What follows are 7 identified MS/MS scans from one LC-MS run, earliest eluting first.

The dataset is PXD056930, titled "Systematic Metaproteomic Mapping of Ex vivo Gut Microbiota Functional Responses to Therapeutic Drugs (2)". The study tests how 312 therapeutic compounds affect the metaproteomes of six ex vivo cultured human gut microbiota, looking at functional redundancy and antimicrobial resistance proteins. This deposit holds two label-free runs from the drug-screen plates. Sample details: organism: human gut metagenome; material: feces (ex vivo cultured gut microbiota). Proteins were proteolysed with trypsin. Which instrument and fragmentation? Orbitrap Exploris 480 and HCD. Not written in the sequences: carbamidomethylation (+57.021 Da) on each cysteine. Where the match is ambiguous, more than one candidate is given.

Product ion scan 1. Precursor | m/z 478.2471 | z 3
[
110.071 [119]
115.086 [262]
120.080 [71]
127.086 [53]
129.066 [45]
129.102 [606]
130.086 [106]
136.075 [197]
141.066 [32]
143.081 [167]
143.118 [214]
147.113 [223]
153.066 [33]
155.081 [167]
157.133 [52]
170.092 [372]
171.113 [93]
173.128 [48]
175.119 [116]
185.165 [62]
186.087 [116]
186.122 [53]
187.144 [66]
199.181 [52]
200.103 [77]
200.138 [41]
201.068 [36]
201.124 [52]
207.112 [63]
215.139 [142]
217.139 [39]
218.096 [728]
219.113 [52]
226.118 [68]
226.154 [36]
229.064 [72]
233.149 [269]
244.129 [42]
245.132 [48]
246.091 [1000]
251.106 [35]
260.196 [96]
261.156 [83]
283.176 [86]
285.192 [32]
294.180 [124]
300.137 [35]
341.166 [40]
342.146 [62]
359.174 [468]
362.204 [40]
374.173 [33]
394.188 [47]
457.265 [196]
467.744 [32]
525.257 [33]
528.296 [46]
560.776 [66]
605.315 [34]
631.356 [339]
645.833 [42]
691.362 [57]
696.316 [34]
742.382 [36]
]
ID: AAGIADDKTEVTNK
Match confidence: 99%
Labelled peaks:
[
110.071 [119] "n/a"
115.086 [262] "a2"
120.080 [71] "n/a"
127.086 [53] "n/a"
129.066 [45] "n/a"
129.102 [606] "y1-H2O"
130.086 [106] "y1-NH3"
136.075 [197] "n/a"
141.066 [32] "n/a"
143.081 [167] "b2"
143.118 [214] "n/a"
147.113 [223] "y1"
153.066 [33] "n/a"
155.081 [167] "n/a"
157.133 [52] "n/a"
170.092 [372] "n/a"
171.113 [93] "n/a"
173.128 [48] "n/a"
175.119 [116] "n/a"
185.165 [62] "n/a"
186.087 [116] "n/a"
186.122 [53] "n/a"
187.144 [66] "n/a"
199.181 [52] "n/a"
200.103 [77] "b3"
200.138 [41] "n/a"
201.068 [36] "n/a"
201.124 [52] "n/a"
207.112 [63] "n/a"
215.139 [142] "n/a"
217.139 [39] "n/a"
218.096 [728] "n/a"
219.113 [52] "n/a"
226.118 [68] "n/a"
226.154 [36] "n/a"
229.064 [72] "n/a"
233.149 [269] "n/a"
244.129 [42] "y2-NH3"
245.132 [48] "n/a"
246.091 [1000] "n/a"
251.106 [35] "n/a"
260.196 [96] "n/a"
261.156 [83] "y2"
283.176 [86] "n/a"
285.192 [32] "n/a"
294.180 [124] "n/a"
300.137 [35] "n/a"
341.166 [40] "n/a"
342.146 [62] "n/a"
359.174 [468] "n/a"
362.204 [40] "y3"
374.173 [33] "n/a"
394.188 [47] "n/a"
457.265 [196] "n/a"
467.744 [32] "y8++"
525.257 [33] "y9++"
528.296 [46] "n/a"
560.776 [66] "y10++"
605.315 [34] "n/a"
631.356 [339] "n/a"
645.833 [42] "y12++"
691.362 [57] "y6"
696.316 [34] "n/a"
742.382 [36] "n/a"
]

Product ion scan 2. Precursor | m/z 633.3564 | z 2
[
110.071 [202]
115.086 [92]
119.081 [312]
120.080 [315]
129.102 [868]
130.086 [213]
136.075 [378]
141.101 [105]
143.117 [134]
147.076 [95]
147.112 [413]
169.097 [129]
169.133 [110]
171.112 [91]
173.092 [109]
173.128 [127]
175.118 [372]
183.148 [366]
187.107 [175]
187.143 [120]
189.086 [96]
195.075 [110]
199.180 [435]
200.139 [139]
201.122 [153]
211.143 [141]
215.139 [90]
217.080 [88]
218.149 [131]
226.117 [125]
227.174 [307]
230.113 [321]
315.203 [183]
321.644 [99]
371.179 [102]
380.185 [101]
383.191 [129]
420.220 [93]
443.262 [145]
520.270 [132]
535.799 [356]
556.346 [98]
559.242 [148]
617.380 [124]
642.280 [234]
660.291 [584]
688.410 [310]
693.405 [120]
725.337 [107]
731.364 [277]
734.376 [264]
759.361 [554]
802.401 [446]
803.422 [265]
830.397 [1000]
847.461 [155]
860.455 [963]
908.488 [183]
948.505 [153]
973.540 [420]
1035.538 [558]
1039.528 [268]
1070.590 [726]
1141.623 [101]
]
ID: ILMSQHIGAPAK
Match confidence: 99%
Labelled peaks:
[
110.071 [202] "imm. H"
115.086 [92] "n/a"
119.081 [312] "n/a"
120.080 [315] "n/a"
129.102 [868] "y1-H2O"
130.086 [213] "y1-NH3"
136.075 [378] "n/a"
141.101 [105] "n/a"
143.117 [134] "n/a"
147.076 [95] "n/a"
147.112 [413] "y1"
169.097 [129] "n/a"
169.133 [110] "n/a"
171.112 [91] "n/a"
173.092 [109] "n/a"
173.128 [127] "n/a"
175.118 [372] "n/a"
183.148 [366] "n/a"
187.107 [175] "n/a"
187.143 [120] "n/a"
189.086 [96] "n/a"
195.075 [110] "n/a"
199.180 [435] "a2"
200.139 [139] "y2-H2O"
201.122 [153] "y2-NH3"
211.143 [141] "n/a"
215.139 [90] "n/a"
217.080 [88] "n/a"
218.149 [131] "y2"
226.117 [125] "n/a"
227.174 [307] "b2"
230.113 [321] "n/a"
315.203 [183] "y3"
321.644 [99] "n/a"
371.179 [102] "n/a"
380.185 [101] "n/a"
383.191 [129] "n/a"
420.220 [93] "n/a"
443.262 [145] "y5"
520.270 [132] "y10++"
535.799 [356] "n/a"
556.346 [98] "y6"
559.242 [148] "n/a"
617.380 [124] "n/a"
642.280 [234] "n/a"
660.291 [584] "n/a"
688.410 [310] "n/a"
693.405 [120] "y7"
725.337 [107] "n/a"
731.364 [277] "n/a"
734.376 [264] "n/a"
759.361 [554] "n/a"
802.401 [446] "n/a"
803.422 [265] "n/a"
830.397 [1000] "n/a"
847.461 [155] "n/a"
860.455 [963] "n/a"
908.488 [183] "y9"
948.505 [153] "n/a"
973.540 [420] "n/a"
1035.538 [558] "n/a"
1039.528 [268] "y10"
1070.590 [726] "n/a"
1141.623 [101] "n/a"
]

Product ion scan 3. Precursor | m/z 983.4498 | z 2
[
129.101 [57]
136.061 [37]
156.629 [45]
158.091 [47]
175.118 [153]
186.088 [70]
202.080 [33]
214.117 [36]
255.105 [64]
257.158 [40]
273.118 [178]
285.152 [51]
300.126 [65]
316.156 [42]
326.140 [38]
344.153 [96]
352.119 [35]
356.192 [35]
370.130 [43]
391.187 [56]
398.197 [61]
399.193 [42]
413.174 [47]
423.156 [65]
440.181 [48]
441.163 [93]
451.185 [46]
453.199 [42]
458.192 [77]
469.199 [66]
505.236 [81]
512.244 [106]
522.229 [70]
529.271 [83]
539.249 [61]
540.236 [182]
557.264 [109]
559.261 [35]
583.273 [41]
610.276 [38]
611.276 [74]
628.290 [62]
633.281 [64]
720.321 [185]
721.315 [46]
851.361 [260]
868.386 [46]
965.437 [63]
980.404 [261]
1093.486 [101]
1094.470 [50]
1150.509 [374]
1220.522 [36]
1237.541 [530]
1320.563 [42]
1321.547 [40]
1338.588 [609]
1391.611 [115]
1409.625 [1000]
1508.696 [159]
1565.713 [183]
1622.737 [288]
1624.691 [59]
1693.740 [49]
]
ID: ASNAGGVATSGLEMSQNSER
Match confidence: 99%
Labelled peaks:
[
129.101 [57] "n/a"
136.061 [37] "n/a"
156.629 [45] "n/a"
158.091 [47] "y1-NH3"
175.118 [153] "y1"
186.088 [70] "NA internal"
202.080 [33] "SN internal"
214.117 [36] "GGV internal"
255.105 [64] "b3-H2O"
257.158 [40] "n/a"
273.118 [178] "b3"
285.152 [51] "AGGV internal"
300.126 [65] "NAGG internal"
316.156 [42] "n/a"
326.140 [38] "b4-H2O"
344.153 [96] "b4"
352.119 [35] "n/a"
356.192 [35] "n/a"
370.130 [43] "n/a"
391.187 [56] "y3"
398.197 [61] "n/a"
399.193 [42] "n/a"
413.174 [47] "n/a"
423.156 [65] "n/a"
440.181 [48] "b6-H2O"
441.163 [93] "n/a"
451.185 [46] "n/a"
453.199 [42] "n/a"
458.192 [77] "b6"
469.199 [66] "n/a"
505.236 [81] "y4"
512.244 [106] "n/a"
522.229 [70] "n/a"
529.271 [83] "a7"
539.249 [61] "b7-H2O"
540.236 [182] "b7-NH3"
557.264 [109] "b7"
559.261 [35] "n/a"
583.273 [41] "n/a"
610.276 [38] "y11-H2O++"
611.276 [74] "b8-NH3"
628.290 [62] "n/a"
633.281 [64] "n/a"
720.321 [185] "y6"
721.315 [46] "n/a"
851.361 [260] "y7"
868.386 [46] "n/a"
965.437 [63] "n/a"
980.404 [261] "y8"
1093.486 [101] "y9"
1094.470 [50] "n/a"
1150.509 [374] "y10"
1220.522 [36] "y11-NH3"
1237.541 [530] "y11"
1320.563 [42] "y12-H2O"
1321.547 [40] "n/a"
1338.588 [609] "y12"
1391.611 [115] "y13-H2O"
1409.625 [1000] "y13"
1508.696 [159] "y14"
1565.713 [183] "y15"
1622.737 [288] "y16"
1624.691 [59] "n/a"
1693.740 [49] "n/a"
]

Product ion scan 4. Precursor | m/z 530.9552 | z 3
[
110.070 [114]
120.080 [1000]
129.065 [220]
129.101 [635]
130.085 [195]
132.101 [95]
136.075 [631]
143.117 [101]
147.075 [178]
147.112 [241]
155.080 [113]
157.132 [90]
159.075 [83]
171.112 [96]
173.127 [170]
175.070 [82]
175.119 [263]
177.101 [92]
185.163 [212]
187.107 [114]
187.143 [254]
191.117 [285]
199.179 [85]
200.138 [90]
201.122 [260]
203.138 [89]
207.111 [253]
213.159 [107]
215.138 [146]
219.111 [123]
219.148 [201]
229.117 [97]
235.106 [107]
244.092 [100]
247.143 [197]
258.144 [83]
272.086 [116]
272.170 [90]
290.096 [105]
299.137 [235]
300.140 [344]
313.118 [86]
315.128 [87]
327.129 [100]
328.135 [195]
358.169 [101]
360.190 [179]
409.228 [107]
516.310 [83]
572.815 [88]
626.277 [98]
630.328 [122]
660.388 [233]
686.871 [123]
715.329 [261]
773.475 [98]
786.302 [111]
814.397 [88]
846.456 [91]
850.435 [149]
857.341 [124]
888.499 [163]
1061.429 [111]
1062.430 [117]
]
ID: AFLDKDEQKDLLR
Match confidence: 90%
Labelled peaks:
[
110.070 [114] "n/a"
120.080 [1000] "imm. F"
129.065 [220] "n/a"
129.101 [635] "n/a"
130.085 [195] "n/a"
132.101 [95] "n/a"
136.075 [631] "n/a"
143.117 [101] "n/a"
147.075 [178] "n/a"
147.112 [241] "n/a"
155.080 [113] "n/a"
157.132 [90] "n/a"
159.075 [83] "n/a"
171.112 [96] "n/a"
173.127 [170] "n/a"
175.070 [82] "n/a"
175.119 [263] "y1"
177.101 [92] "n/a"
185.163 [212] "n/a"
187.107 [114] "n/a"
187.143 [254] "n/a"
191.117 [285] "a2"
199.179 [85] "n/a"
200.138 [90] "n/a"
201.122 [260] "n/a"
203.138 [89] "n/a"
207.111 [253] "n/a"
213.159 [107] "n/a"
215.138 [146] "n/a"
219.111 [123] "b2"
219.148 [201] "n/a"
229.117 [97] "n/a"
235.106 [107] "n/a"
244.092 [100] "n/a"
247.143 [197] "n/a"
258.144 [83] "n/a"
272.086 [116] "n/a"
272.170 [90] "n/a"
290.096 [105] "n/a"
299.137 [235] "n/a"
300.140 [344] "n/a"
313.118 [86] "n/a"
315.128 [87] "n/a"
327.129 [100] "n/a"
328.135 [195] "n/a"
358.169 [101] "n/a"
360.190 [179] "n/a"
409.228 [107] "n/a"
516.310 [83] "y4"
572.815 [88] "y9++"
626.277 [98] "n/a"
630.328 [122] "y10++"
660.388 [233] "n/a"
686.871 [123] "y11++"
715.329 [261] "n/a"
773.475 [98] "n/a"
786.302 [111] "n/a"
814.397 [88] "n/a"
846.456 [91] "n/a"
850.435 [149] "n/a"
857.341 [124] "n/a"
888.499 [163] "n/a"
1061.429 [111] "n/a"
1062.430 [117] "n/a"
]

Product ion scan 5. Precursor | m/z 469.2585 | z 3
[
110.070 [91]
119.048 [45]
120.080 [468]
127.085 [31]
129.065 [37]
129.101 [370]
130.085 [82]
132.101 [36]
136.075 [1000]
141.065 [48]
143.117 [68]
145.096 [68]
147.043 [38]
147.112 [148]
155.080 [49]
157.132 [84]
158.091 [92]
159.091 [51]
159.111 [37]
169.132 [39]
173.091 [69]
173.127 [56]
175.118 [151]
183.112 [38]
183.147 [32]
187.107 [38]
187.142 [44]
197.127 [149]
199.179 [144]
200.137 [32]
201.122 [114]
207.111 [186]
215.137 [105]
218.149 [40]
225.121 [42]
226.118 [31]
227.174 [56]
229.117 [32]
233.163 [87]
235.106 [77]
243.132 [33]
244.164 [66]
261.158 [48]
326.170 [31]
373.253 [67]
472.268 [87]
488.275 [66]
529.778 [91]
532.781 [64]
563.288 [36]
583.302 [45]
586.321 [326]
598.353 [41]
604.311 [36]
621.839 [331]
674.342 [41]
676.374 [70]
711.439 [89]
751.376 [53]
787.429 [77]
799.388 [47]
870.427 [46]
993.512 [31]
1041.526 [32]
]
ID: YAIDRLGEDVVR
Match confidence: 90%
Labelled peaks:
[
110.070 [91] "n/a"
119.048 [45] "n/a"
120.080 [468] "n/a"
127.085 [31] "n/a"
129.065 [37] "n/a"
129.101 [370] "n/a"
130.085 [82] "n/a"
132.101 [36] "n/a"
136.075 [1000] "imm. Y"
141.065 [48] "n/a"
143.117 [68] "n/a"
145.096 [68] "n/a"
147.043 [38] "n/a"
147.112 [148] "n/a"
155.080 [49] "n/a"
157.132 [84] "n/a"
158.091 [92] "y1-NH3"
159.091 [51] "n/a"
159.111 [37] "n/a"
169.132 [39] "n/a"
173.091 [69] "n/a"
173.127 [56] "n/a"
175.118 [151] "y1"
183.112 [38] "n/a"
183.147 [32] "n/a"
187.107 [38] "n/a"
187.142 [44] "n/a"
197.127 [149] "n/a"
199.179 [144] "n/a"
200.137 [32] "n/a"
201.122 [114] "ID-CO internal"
207.111 [186] "a2"
215.137 [105] "n/a"
218.149 [40] "n/a"
225.121 [42] "n/a"
226.118 [31] "n/a"
227.174 [56] "n/a"
229.117 [32] "ID internal"
233.163 [87] "n/a"
235.106 [77] "b2"
243.132 [33] "n/a"
244.164 [66] "n/a"
261.158 [48] "n/a"
326.170 [31] "n/a"
373.253 [67] "y3"
472.268 [87] "y8++"
488.275 [66] "y4"
529.778 [91] "y9++"
532.781 [64] "n/a"
563.288 [36] "n/a"
583.302 [45] "n/a"
586.321 [326] "y10++"
598.353 [41] "n/a"
604.311 [36] "n/a"
621.839 [331] "y11++"
674.342 [41] "y6"
676.374 [70] "n/a"
711.439 [89] "n/a"
751.376 [53] "n/a"
787.429 [77] "y7"
799.388 [47] "n/a"
870.427 [46] "n/a"
993.512 [31] "n/a"
1041.526 [32] "y9-NH3"
]

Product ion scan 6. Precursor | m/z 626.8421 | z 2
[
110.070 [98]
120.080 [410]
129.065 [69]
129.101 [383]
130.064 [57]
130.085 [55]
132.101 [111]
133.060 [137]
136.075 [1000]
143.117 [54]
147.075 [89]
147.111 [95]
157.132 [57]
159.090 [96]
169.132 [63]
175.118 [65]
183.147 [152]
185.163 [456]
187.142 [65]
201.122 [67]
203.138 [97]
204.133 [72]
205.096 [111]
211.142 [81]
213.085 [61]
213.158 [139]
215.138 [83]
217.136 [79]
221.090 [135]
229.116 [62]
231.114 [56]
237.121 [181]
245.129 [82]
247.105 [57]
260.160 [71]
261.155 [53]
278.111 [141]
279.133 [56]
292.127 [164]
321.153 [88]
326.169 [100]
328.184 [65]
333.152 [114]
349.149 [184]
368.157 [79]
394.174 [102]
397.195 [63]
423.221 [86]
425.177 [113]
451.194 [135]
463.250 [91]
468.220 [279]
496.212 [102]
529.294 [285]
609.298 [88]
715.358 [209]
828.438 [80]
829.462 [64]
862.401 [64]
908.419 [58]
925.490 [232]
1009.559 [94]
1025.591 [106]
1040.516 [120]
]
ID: VIDPLGEPLDGK
Match confidence: 98%
Labelled peaks:
[
110.070 [98] "n/a"
120.080 [410] "n/a"
129.065 [69] "n/a"
129.101 [383] "y1-H2O"
130.064 [57] "n/a"
130.085 [55] "y1-NH3"
132.101 [111] "n/a"
133.060 [137] "n/a"
136.075 [1000] "n/a"
143.117 [54] "n/a"
147.075 [89] "n/a"
147.111 [95] "y1"
157.132 [57] "n/a"
159.090 [96] "n/a"
169.132 [63] "n/a"
175.118 [65] "n/a"
183.147 [152] "n/a"
185.163 [456] "a2"
187.142 [65] "n/a"
201.122 [67] "n/a"
203.138 [97] "n/a"
204.133 [72] "y2"
205.096 [111] "n/a"
211.142 [81] "n/a"
213.085 [61] "n/a"
213.158 [139] "b2"
215.138 [83] "n/a"
217.136 [79] "n/a"
221.090 [135] "n/a"
229.116 [62] "n/a"
231.114 [56] "n/a"
237.121 [181] "n/a"
245.129 [82] "n/a"
247.105 [57] "n/a"
260.160 [71] "n/a"
261.155 [53] "n/a"
278.111 [141] "n/a"
279.133 [56] "n/a"
292.127 [164] "n/a"
321.153 [88] "n/a"
326.169 [100] "IDP internal"
328.184 [65] "b3"
333.152 [114] "n/a"
349.149 [184] "n/a"
368.157 [79] "n/a"
394.174 [102] "n/a"
397.195 [63] "n/a"
423.221 [86] "n/a"
425.177 [113] "n/a"
451.194 [135] "n/a"
463.250 [91] "y9++"
468.220 [279] "n/a"
496.212 [102] "n/a"
529.294 [285] "y5"
609.298 [88] "n/a"
715.358 [209] "y7"
828.438 [80] "y8"
829.462 [64] "n/a"
862.401 [64] "n/a"
908.419 [58] "n/a"
925.490 [232] "y9"
1009.559 [94] "n/a"
1025.591 [106] "n/a"
1040.516 [120] "y10"
]

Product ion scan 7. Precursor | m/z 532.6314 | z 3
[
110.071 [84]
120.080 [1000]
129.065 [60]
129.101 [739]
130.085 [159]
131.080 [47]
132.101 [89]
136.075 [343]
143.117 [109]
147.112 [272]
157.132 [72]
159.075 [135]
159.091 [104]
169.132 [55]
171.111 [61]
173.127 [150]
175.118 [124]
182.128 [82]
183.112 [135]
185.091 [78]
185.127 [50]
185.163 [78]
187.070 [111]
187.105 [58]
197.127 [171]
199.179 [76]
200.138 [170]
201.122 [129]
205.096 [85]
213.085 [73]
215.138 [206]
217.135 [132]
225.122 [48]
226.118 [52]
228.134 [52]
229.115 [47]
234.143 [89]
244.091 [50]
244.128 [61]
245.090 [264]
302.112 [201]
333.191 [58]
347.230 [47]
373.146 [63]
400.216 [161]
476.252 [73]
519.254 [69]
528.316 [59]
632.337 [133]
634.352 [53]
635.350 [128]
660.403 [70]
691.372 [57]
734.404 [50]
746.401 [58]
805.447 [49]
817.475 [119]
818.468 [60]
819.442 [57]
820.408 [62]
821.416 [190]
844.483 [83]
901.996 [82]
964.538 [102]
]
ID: KFGEGIFGADKVLSK
Match confidence: 99%
Labelled peaks:
[
110.071 [84] "n/a"
120.080 [1000] "imm. F"
129.065 [60] "n/a"
129.101 [739] "y1-H2O"
130.085 [159] "y1-NH3"
131.080 [47] "n/a"
132.101 [89] "n/a"
136.075 [343] "n/a"
143.117 [109] "n/a"
147.112 [272] "y1"
157.132 [72] "n/a"
159.075 [135] "n/a"
159.091 [104] "n/a"
169.132 [55] "n/a"
171.111 [61] "n/a"
173.127 [150] "n/a"
175.118 [124] "n/a"
182.128 [82] "n/a"
183.112 [135] "n/a"
185.091 [78] "n/a"
185.127 [50] "n/a"
185.163 [78] "n/a"
187.070 [111] "n/a"
187.105 [58] "n/a"
197.127 [171] "n/a"
199.179 [76] "n/a"
200.138 [170] "n/a"
201.122 [129] "n/a"
205.096 [85] "n/a"
213.085 [73] "n/a"
215.138 [206] "y4-NH3++"
217.135 [132] "n/a"
225.122 [48] "n/a"
226.118 [52] "n/a"
228.134 [52] "n/a"
229.115 [47] "n/a"
234.143 [89] "y2"
244.091 [50] "GEG internal"
244.128 [61] "n/a"
245.090 [264] "n/a"
302.112 [201] "n/a"
333.191 [58] "b3"
347.230 [47] "y3"
373.146 [63] "n/a"
400.216 [161] "n/a"
476.252 [73] "n/a"
519.254 [69] "b5"
528.316 [59] "n/a"
632.337 [133] "b6"
634.352 [53] "n/a"
635.350 [128] "n/a"
660.403 [70] "n/a"
691.372 [57] "n/a"
734.404 [50] "n/a"
746.401 [58] "n/a"
805.447 [49] "n/a"
817.475 [119] "y8"
818.468 [60] "n/a"
819.442 [57] "n/a"
820.408 [62] "n/a"
821.416 [190] "n/a"
844.483 [83] "n/a"
901.996 [82] "n/a"
964.538 [102] "y9"
]